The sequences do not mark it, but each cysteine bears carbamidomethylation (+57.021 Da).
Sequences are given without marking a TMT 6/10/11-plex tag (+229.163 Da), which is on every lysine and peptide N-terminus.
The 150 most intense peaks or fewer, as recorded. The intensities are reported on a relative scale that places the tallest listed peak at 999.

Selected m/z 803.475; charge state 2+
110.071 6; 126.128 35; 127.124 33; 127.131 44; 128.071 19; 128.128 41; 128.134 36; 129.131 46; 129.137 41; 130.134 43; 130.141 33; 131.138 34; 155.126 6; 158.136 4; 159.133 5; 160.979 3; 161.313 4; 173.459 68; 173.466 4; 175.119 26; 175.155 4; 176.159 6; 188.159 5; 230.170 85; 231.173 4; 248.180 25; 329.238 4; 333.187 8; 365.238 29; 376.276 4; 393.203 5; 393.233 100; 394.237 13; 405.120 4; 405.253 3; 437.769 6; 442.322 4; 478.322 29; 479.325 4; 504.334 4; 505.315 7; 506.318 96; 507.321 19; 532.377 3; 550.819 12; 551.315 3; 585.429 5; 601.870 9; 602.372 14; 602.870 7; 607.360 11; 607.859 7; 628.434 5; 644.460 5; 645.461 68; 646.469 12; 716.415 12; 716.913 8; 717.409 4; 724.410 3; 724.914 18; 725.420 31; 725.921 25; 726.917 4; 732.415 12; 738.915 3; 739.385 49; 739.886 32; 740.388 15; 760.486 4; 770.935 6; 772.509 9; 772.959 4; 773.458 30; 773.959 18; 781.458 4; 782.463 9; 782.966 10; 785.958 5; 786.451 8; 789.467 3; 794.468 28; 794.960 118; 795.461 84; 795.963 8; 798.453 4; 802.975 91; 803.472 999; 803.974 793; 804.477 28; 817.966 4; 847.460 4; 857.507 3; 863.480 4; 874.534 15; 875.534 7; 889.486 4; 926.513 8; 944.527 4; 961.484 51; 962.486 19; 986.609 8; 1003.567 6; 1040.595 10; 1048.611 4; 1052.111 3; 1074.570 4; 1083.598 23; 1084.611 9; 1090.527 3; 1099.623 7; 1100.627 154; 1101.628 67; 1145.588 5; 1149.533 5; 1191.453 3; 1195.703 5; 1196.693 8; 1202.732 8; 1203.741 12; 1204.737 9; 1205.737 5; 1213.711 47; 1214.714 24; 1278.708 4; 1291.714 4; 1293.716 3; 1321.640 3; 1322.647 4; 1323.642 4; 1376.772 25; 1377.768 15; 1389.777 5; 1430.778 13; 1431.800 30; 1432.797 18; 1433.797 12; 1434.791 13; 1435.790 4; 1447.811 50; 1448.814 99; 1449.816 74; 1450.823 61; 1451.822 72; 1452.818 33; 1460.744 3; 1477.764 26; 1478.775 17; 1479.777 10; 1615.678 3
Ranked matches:
1. YLPENDLKR, 99%
Elemental formula: C67[13C]8H122N16[15N]2O20
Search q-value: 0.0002
Protein match: Serine/threonine-protein phosphatase 6 catalytic subunit (PPP6C, O00743)
Precursor neutral mass: 1604.935 Da
Order taken from the database: none
Labelled peaks: 175.12 -> y1, 532.38 -> y2, 645.46 -> y3, 760.49 -> y4, 874.53 -> y5, 437.77 -> y5(2+), 1003.57 -> y6, 1100.63 -> y7, 550.82 -> y7(2+), 1213.71 -> y8, 607.36 -> y8(2+), 393.23 -> b1, 506.32 -> b2, 732.42 -> b4, 961.48 -> b6, 1074.57 -> b7, 716.42 -> b8(2+), 628.43 -> y3-NH3, 857.51 -> y5-NH3, 1083.60 -> y7-NH3, 1195.70 -> y8-H2O, 1196.69 -> y8-NH3, 365.24 -> a1, 478.32 -> a2, 794.47 -> parent-H2O(2+), 794.96 -> parent-NH3(2+), 803.47 -> parent(2+), 926.51 -> int PENDLK, 230.17 -> whole tag, 126.13 -> tag reporter, 127.12 -> tag reporter, 127.13 -> tag reporter, 128.13 -> tag reporter, 128.13 -> tag reporter, 129.13 -> tag reporter, 129.14 -> tag reporter, 130.13 -> tag reporter, 130.14 -> tag reporter, 131.14 -> tag reporter, 231.17 -> whole tag M+1, 394.24 -> b1 M+1, 479.33 -> a2 M+1, 507.32 -> b2 M+1, 551.32 -> y7(2+) M+1, 607.86 -> y8(2+) M+1, 646.47 -> y3 M+1, 716.91 -> b8(2+) M+1, 717.41 -> b8(2+) M+2, 795.46 -> parent-NH3(2+) M+1, 795.96 -> parent-NH3(2+) M+2, 803.97 -> parent(2+) M+1, 804.48 -> parent(2+) M+2, 875.53 -> y5 M+1, 962.49 -> b6 M+1, 1101.63 -> y7 M+1, 1214.71 -> y8 M+1

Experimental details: Species of origin: Homo sapiens. The sample: material: sperm from semen; clinical group: normal. The protease here was trypsin. Which instrument and fragmentation? Orbitrap Fusion and HCD.